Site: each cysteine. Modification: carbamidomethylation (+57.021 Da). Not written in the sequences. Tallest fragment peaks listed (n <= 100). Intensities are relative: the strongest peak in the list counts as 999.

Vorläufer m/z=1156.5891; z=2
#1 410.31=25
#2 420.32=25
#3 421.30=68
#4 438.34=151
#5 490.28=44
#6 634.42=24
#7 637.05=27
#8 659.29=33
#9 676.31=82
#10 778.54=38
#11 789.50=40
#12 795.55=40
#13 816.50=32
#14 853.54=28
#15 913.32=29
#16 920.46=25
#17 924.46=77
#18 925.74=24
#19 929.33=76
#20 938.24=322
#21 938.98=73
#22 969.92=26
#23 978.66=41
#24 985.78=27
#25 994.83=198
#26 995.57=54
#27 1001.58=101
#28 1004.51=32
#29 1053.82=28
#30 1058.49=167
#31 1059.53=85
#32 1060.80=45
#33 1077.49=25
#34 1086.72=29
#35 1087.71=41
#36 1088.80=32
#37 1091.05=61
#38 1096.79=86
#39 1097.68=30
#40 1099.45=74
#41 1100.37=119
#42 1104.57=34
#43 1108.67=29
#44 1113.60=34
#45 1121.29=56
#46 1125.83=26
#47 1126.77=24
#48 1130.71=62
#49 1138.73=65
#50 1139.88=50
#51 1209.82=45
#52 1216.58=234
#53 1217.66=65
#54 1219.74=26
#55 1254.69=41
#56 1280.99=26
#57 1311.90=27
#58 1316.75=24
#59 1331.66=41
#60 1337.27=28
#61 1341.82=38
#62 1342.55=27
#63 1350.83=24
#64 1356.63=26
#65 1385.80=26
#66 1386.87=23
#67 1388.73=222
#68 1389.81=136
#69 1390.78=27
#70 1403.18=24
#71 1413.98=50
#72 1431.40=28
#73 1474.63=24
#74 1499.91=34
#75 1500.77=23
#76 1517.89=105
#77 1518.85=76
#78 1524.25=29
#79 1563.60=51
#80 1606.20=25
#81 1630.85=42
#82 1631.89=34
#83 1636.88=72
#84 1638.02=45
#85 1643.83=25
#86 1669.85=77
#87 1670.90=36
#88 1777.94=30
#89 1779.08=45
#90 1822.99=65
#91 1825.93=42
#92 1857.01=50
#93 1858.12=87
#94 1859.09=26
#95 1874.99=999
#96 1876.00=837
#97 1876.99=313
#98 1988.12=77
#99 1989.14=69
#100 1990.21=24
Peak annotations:
ion	m/z
y5	490.28
y6	676.31
y7	789.50
y9	1001.58
y10	1058.49
y12	1216.58
y13	1331.66
y14	1388.73
y15	1517.89
y16	1630.85
y17	1777.94
y18	1874.99
y18^2+	938.24
y19	1988.12
y19^2+	994.83
b4	438.34
b7	795.55
b8	924.46
b10	1096.79
b12	1254.69
b13	1311.90
b16	1636.88
b17	1822.99
y6-NH3	659.29
y18-H2O	1857.01
y18-NH3	1858.12
b4-H2O	420.32
b4-NH3	421.30
b7-NH3	778.54
a4	410.31
y10 M+1	1059.53
b10 M+1	1097.68
y12 M+1	1217.66
y14 M+1	1389.81
y15 M+1	1518.85
y16 M+1	1631.89
b16 M+1	1638.02
y18-NH3 M+1	1859.09
y18 M+1	1876.00
y19 M+1	1989.14
Sequences that fit: {"NPIIPFIEGDGTGPDIWNAASK": "90%"}
Modifications: none
Formula: C105H158N26O33
Monoisotopic mass: 2311.1485 Da
Error: +6.6 ppm
Share of listed intensity explained: 66%
Bond coverage: 13 of 21
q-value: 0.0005
From protein: Isocitrate dehydrogenase [NADP] (icd, P39126)
Protein's organism: Bacillus subtilis
Order not fixed by the main ion series: N1-I3, G11-T12, P14-D15, N18-K22

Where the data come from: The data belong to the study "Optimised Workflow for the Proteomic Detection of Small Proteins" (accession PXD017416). Organism of origin: Bacillus subtilis subsp. subtilis str. 168. Recorded for this sample: strain: 168 trp+; material: cells (intracellular proteins); extract: Lys-C digest; method: LTQ Orbitrap Elite, CID. Ions fragmented via CID. Fragment masses are of low resolution, good to about 0.5 m/z.